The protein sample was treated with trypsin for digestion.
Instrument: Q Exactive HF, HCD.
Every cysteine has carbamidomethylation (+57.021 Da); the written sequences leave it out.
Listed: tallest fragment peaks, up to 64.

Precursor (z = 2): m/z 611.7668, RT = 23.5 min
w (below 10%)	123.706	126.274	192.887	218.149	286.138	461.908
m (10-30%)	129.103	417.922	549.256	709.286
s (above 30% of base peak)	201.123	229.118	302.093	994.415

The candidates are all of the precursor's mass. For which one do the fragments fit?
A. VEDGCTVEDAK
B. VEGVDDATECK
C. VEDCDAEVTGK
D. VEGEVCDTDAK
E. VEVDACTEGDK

VEGEVCDTDAK, candidate D.

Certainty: 95%
Matched peaks:
y9 994.42
a2 201.12
b2 229.12
y1-18 129.10
y6 709.29
y5 549.26
b3 286.14
y2 218.15